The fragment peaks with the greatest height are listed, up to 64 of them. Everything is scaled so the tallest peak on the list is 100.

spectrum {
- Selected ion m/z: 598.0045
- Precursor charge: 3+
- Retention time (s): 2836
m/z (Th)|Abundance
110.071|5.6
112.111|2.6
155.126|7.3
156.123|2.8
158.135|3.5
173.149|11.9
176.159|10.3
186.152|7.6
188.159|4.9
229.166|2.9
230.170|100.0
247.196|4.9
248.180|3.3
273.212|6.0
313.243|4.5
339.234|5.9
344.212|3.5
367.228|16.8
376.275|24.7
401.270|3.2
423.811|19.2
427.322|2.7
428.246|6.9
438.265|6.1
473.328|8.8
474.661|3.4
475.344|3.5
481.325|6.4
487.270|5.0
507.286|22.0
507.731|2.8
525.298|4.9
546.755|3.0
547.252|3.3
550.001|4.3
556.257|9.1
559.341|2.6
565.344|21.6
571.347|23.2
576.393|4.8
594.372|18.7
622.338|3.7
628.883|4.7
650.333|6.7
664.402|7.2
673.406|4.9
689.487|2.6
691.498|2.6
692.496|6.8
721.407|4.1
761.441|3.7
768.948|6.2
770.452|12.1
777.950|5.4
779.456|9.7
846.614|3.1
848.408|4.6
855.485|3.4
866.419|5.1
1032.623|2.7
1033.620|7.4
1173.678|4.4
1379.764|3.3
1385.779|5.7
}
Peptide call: [TMT6plex]-HAS[Phospho]PEDIK[TMT6plex]K[TMT6plex] (near certain, 99%)
Modifications: a TMT 6/10/11-plex tag on the N-terminus, phosphorylation on S3, a TMT 6/10/11-plex tag on K8 and a TMT 6/10/11-plex tag on K9; Formula: C68[13C]12H134N16[15N]3O24P; Share of listed intensity explained: 50%; Cleavages seen: 6 of 8; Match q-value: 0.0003; From protein: DnaJ homolog subfamily B member 6 (DNAJB6, O75190); Residues: 13-21; Precursor neutral mass: 1790.992 Da
Ion assignments:
110.07  imm. H
230.17  tag ion
339.23  a1
367.23  b1
376.28  y1
423.81  y3++
438.27  b2
481.33  y4++
507.29  b3-H3PO4
565.34  precursor-H3PO4+++
594.37  y6++
628.88  y7-H3PO4++
664.40  y8-H3PO4++
846.61  y3
848.41  b6-H3PO4

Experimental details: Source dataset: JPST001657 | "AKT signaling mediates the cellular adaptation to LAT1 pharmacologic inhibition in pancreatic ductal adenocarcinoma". The origin of the sample is Homo sapiens. The study asks how pancreatic cancer cells adapt to pharmacologic inhibition of the amino acid transporter LAT1. MIA PaCa-2 cells were treated with the LAT1 inhibitor JPH203, and a second experiment combined it with the AKT inhibitor MK-2206. Each experiment is one TMT-multiplexed set: the phosphoproteomics set was enriched by IMAC and run as several fractions, and the combination set was run as two runs. The sample was digested using trypsin. Instrument | Q Exactive.